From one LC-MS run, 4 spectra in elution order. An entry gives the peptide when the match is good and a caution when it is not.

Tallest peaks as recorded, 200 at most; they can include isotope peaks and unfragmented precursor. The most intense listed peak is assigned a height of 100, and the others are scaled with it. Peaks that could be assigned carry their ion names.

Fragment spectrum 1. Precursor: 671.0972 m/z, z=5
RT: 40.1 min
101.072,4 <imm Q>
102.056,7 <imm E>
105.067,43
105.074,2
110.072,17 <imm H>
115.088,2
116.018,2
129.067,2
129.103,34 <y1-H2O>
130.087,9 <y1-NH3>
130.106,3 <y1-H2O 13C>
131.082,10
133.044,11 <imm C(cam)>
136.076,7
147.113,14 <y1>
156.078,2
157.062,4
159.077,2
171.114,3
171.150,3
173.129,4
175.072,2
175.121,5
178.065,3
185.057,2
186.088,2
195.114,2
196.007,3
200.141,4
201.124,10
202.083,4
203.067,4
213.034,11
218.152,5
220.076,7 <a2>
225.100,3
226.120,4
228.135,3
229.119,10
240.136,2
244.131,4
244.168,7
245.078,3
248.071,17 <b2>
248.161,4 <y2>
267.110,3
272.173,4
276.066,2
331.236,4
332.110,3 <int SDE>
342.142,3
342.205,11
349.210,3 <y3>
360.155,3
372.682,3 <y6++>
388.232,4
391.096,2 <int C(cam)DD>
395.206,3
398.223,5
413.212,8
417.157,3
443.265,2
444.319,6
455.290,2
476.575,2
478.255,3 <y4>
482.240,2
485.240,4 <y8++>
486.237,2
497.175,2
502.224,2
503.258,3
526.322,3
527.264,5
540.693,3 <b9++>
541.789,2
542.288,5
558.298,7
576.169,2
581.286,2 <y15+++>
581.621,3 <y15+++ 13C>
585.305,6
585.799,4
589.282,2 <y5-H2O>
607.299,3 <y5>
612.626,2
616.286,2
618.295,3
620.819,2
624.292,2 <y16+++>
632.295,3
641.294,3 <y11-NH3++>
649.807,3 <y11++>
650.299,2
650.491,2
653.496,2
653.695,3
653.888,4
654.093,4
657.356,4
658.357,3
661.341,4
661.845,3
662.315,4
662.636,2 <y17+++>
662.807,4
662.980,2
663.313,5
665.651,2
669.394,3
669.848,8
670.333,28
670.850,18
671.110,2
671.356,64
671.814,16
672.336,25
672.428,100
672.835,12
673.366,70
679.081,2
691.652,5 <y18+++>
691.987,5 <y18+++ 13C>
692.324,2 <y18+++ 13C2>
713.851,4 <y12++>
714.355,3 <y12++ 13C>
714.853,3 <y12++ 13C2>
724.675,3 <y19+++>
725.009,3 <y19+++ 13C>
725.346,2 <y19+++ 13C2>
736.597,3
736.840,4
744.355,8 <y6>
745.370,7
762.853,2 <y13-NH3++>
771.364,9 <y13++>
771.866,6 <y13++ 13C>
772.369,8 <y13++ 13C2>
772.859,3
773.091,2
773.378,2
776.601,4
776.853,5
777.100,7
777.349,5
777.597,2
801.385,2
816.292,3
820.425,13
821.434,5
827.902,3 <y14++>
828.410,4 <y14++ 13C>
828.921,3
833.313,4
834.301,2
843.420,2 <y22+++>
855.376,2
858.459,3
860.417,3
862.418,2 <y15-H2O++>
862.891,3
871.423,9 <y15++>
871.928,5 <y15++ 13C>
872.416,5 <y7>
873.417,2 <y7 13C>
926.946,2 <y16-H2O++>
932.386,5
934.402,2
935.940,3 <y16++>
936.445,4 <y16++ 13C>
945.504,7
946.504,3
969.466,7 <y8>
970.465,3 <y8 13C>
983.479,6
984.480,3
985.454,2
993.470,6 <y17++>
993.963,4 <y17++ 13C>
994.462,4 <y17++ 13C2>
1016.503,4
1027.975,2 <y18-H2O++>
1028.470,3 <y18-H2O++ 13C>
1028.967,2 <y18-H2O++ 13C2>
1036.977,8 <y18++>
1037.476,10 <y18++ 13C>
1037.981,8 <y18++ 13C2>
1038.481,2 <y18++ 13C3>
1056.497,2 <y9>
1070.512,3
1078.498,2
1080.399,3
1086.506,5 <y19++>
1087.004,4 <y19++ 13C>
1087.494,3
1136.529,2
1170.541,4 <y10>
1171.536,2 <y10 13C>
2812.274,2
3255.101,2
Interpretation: SC(cam)C(cam)DDNAKEVVSDESIDKQNSPQHEETTK selected as M+1
Reliability: secure
Close rivals: none
Mods: carbamidomethylation on C2 and carbamidomethylation on C3; Calculated monoisotopic mass: 3349.4311 Da; Backbone bonds with an ion: 22 of 28; Order not shown by the fragments: S1-C2, C3-A7, K8-E9

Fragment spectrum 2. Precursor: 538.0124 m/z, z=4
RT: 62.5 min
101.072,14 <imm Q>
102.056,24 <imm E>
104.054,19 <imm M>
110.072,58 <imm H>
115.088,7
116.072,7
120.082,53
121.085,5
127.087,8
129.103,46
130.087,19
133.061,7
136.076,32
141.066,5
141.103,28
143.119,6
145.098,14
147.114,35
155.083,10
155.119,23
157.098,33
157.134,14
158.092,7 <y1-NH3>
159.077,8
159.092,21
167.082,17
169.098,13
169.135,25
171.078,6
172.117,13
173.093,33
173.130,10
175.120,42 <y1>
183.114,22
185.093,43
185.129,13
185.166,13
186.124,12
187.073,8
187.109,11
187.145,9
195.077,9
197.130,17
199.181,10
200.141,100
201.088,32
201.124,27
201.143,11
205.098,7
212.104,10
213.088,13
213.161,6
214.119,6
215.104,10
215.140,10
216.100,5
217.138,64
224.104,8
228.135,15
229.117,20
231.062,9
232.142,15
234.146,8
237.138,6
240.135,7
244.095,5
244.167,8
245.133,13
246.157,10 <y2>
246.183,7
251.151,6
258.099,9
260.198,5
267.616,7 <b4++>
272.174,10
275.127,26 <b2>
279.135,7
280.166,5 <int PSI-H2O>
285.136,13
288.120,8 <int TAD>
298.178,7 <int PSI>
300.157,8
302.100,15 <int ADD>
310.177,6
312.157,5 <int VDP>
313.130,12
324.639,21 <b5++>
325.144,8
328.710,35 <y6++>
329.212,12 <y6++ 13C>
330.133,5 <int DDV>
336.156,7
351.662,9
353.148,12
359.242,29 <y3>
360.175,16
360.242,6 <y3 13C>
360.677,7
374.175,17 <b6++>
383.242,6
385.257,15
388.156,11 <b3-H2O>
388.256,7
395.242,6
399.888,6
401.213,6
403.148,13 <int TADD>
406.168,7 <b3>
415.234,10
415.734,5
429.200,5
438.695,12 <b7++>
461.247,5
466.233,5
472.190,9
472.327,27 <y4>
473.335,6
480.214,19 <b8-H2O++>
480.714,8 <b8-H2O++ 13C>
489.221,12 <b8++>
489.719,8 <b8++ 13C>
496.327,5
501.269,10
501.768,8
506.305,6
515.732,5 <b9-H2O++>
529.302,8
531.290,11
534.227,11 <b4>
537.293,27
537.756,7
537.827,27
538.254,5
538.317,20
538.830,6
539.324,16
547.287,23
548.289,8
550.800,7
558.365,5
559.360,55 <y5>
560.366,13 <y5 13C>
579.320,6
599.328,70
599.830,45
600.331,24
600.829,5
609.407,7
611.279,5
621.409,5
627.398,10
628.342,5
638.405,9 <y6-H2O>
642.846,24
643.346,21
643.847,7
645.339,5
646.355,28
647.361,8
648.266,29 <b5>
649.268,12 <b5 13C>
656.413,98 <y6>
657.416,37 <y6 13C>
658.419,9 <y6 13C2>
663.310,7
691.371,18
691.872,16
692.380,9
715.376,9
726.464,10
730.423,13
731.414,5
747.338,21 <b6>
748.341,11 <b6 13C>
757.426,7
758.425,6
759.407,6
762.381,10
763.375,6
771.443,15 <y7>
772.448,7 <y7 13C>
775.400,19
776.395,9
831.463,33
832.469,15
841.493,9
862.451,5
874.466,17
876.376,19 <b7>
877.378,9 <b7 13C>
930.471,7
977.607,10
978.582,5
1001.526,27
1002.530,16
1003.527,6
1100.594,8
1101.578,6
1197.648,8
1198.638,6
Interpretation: HHMQNVETADDVDPSIIAR selected as M+1
Reliability: secure
Close rivals: none
Mods: none; Calculated monoisotopic mass: 2147.0066 Da; Backbone bonds with an ion: 14 of 18; Order not shown by the fragments: A9-V12

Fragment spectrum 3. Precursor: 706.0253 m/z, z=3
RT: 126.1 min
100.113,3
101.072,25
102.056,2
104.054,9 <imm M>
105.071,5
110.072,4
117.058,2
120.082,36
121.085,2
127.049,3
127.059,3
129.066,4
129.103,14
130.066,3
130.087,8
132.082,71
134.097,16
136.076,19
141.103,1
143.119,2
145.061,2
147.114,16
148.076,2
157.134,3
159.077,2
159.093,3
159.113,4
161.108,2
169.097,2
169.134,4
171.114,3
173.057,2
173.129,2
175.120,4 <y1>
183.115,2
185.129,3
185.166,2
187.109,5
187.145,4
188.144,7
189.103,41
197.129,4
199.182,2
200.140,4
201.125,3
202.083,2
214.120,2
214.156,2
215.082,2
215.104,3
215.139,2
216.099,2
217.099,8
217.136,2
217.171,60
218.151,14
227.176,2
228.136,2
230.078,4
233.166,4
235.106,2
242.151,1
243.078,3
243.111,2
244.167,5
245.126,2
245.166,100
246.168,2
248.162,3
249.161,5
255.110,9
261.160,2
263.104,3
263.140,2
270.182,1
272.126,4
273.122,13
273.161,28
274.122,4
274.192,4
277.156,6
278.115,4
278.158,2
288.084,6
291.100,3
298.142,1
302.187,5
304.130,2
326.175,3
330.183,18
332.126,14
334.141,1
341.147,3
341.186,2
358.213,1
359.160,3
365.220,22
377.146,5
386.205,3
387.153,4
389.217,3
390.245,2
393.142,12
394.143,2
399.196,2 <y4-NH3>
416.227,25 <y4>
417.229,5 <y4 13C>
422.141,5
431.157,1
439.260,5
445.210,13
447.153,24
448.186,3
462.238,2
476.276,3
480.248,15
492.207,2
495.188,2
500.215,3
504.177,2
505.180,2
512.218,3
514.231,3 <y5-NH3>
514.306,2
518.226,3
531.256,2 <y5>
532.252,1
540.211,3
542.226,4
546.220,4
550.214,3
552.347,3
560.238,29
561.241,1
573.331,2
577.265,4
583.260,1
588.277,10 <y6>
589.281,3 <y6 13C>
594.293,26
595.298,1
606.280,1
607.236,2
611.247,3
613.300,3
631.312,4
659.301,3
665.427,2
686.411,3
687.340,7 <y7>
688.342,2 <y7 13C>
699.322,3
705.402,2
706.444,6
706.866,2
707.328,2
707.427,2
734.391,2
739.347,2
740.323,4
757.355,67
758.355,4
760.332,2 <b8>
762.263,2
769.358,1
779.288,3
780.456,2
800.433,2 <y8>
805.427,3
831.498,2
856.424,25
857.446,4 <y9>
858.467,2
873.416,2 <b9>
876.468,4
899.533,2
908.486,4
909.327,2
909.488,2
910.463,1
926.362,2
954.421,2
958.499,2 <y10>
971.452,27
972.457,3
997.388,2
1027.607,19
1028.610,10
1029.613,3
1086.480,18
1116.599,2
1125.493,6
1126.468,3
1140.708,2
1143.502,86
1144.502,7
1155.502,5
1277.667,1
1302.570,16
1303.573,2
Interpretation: MSGNDVVGLVGGATGLVGDPSGR selected as M+1
Reliability: outside chance
Close rivals: none

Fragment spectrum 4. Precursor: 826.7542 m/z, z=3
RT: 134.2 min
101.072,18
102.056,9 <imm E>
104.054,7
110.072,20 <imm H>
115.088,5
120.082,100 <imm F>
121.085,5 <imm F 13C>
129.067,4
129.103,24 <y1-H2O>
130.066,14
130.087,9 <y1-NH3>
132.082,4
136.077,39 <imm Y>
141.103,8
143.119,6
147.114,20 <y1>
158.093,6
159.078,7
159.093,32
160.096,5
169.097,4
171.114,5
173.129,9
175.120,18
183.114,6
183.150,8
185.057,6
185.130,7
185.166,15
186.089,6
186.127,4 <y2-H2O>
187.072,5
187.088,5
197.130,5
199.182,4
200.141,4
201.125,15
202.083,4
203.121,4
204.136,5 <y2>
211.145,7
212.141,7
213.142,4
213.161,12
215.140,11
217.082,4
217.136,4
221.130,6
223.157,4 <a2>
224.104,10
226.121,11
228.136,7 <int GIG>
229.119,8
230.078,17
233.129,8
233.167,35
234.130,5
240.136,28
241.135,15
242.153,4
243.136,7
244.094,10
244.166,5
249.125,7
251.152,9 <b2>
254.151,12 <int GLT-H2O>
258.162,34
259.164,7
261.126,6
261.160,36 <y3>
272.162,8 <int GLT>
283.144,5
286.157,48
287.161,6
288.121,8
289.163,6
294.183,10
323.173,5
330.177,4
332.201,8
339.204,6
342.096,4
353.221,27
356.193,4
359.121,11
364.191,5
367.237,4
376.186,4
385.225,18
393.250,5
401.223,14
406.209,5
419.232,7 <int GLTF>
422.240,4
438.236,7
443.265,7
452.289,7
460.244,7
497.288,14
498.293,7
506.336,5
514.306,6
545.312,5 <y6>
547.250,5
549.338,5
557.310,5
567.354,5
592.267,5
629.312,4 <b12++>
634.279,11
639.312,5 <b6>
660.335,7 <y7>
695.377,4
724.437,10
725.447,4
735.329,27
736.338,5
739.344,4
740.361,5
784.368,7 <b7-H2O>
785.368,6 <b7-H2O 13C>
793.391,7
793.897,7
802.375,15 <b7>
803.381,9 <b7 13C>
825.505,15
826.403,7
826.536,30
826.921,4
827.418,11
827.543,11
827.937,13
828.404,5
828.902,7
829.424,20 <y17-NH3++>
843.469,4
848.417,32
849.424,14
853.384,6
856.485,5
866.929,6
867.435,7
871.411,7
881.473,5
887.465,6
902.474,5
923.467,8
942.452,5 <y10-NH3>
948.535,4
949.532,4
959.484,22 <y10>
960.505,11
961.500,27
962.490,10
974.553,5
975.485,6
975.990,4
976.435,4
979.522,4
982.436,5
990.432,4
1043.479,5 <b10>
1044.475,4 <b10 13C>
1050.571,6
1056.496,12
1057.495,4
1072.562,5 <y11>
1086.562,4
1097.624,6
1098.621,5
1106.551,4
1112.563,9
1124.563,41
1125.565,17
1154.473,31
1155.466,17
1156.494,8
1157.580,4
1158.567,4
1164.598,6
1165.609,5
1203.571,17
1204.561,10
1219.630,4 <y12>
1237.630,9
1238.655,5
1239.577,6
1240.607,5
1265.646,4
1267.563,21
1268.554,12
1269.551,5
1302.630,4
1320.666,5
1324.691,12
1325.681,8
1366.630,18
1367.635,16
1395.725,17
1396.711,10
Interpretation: HLVSDSYPSGLTFIGELDNGIGGK selected as M+2
Reliability: uncertain
Close rivals: none

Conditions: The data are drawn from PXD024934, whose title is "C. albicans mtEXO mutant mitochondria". The analysed material came from Candida albicans. Conditions of this sample: material: isolated mitochondria; extract: FASP trypsin digest. Digestion protease: trypsin. Instrument: LTQ Orbitrap Elite (fragmentation by HCD).